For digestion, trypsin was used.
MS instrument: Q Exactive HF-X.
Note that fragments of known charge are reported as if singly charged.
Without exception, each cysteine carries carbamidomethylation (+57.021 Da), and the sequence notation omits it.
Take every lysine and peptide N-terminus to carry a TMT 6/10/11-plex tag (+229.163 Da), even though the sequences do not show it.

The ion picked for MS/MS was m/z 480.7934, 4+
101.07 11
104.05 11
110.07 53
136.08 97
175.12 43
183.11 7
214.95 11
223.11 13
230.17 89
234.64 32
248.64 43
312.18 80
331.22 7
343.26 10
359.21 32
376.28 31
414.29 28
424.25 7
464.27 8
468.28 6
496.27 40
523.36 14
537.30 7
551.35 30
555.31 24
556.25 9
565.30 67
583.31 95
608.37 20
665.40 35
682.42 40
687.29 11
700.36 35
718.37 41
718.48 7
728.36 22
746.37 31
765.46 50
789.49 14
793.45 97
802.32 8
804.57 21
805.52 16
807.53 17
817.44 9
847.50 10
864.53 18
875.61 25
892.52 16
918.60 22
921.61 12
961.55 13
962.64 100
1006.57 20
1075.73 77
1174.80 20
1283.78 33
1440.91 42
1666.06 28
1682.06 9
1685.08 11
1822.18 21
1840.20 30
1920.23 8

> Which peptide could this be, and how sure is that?
EHSYVLSAAKK 99%

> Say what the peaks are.
110.07  imm(H)
136.08  imm(Y)
230.17  whole tag
248.64  b2++
331.22  a1
359.21  b1
376.28  y1
468.28  a2
496.27  b2
555.31  a3
565.30  b3-H2O
583.31  b3
718.37  a4
728.36  b4-H2O
746.37  b4
804.57  y3
875.61  y4
962.64  y5
1075.73  y6
1174.80  y7

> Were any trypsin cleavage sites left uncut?
1, C-terminal to K10.

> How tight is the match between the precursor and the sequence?
Theoretical m/z 480.7935; mass error -0.2 ppm.